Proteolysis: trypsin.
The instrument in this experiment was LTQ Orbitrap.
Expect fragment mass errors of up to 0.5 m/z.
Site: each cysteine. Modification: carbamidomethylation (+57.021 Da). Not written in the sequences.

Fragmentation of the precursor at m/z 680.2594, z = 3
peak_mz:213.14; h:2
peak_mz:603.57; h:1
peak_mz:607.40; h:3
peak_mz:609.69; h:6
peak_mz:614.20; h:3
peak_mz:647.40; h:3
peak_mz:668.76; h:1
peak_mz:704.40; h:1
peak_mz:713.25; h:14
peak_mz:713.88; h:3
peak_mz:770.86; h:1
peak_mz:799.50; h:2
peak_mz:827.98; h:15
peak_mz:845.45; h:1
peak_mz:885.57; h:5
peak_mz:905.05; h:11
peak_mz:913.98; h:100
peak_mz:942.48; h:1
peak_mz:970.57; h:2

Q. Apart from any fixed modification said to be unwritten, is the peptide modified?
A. No modification to report.

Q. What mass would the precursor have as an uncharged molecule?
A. 2037.756 Da, where the mass equals 3 times (m/z − 1.00728).

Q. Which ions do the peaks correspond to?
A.
ion	m/z
b2	213.14
y10^2	607.40
y17^3	609.69
b7	614.20
y18^3	647.40
y12^2	713.25
y14^2	799.50
y15^2	827.98
y16^2	885.57
y17-H2O^2	905.05
y17^2	913.98

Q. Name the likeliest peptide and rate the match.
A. VIGDGGDPDGHDDDDEHHH
Probability: 99%

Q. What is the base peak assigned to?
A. The signal at m/z 913.98 is annotated y17^2: the last 17 residues (GDGGDPDGHDDDDEHHH), charge 2+.

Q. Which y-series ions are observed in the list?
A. y10, y12, y14, y15, y16, y17 and y18.

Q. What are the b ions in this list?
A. b2 and b7.